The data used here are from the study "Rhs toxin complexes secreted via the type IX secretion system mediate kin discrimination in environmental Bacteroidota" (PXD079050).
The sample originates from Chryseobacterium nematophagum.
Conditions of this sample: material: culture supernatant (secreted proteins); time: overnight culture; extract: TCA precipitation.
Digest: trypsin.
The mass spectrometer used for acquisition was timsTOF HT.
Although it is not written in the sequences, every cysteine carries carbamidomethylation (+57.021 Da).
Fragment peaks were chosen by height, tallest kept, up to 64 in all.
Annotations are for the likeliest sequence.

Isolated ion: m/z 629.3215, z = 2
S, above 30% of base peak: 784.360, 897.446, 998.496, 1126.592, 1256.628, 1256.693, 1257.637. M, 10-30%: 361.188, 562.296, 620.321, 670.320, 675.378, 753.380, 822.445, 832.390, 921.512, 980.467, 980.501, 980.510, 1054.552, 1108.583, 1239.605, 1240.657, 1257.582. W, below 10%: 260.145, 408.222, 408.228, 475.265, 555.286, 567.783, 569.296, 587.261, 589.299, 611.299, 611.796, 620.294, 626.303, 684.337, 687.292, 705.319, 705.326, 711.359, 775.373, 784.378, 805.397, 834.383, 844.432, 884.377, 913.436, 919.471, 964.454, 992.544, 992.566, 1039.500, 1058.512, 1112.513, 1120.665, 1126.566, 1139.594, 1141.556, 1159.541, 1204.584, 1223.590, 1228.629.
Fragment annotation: 260.145 b2, 361.188 b3, 408.222 y3, 555.286 y4, 620.321 precursor-H2O^2, 670.320 y5, 784.360 y6, 832.390 b7-H2O, 897.446 y7, 964.454 b8, 980.467 y8-H2O, 998.496 y8, 1108.583 y9-H2O, 1126.592 y9, 1257.637 precursor
Putative IDs: {"MKTINDFNFK": "almost certain, 99%"}
Modifications: none | Molecular formula: C57H88N14O16S | Monoisotopic mass: 1256.6223 Da | Error: +4.8 ppm | Intensity explained: 43% | Bond coverage: 8 of 9 | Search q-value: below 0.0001 | Observed mass: 1256.628 Da | Residues the ladder does not order: F9-K10